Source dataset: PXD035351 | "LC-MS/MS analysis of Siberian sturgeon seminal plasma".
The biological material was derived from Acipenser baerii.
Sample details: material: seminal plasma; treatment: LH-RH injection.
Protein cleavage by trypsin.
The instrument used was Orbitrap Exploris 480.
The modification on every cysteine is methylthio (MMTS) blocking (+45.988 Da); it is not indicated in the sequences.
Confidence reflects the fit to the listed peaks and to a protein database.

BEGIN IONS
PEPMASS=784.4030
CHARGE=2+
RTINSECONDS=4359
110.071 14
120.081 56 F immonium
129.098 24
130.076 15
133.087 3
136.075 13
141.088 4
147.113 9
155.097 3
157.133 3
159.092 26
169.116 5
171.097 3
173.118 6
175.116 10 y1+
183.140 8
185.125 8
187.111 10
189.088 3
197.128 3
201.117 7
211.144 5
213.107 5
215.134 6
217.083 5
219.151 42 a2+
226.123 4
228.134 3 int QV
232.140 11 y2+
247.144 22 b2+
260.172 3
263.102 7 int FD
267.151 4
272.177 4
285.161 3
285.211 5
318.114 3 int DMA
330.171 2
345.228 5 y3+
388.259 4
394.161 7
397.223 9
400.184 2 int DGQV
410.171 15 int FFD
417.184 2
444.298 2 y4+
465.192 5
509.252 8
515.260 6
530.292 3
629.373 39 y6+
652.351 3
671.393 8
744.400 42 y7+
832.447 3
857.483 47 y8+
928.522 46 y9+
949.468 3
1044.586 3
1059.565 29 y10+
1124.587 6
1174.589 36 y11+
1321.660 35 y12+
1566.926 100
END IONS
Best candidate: VFFDMAIDGQVIGR
ID confidence: near certain
Modifications: none; Elemental formula: C71H110N18O20S; Monoisotopic mass: 1566.7864 Da; Bond coverage: 11 of 13; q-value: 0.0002; Protein: Peptidyl-prolyl cis-trans isomerase (CYPA, A0AAD8FV36); Measured neutral mass: 1566.791 Da; Stretches of unproven order: V1-F2, G9-Q10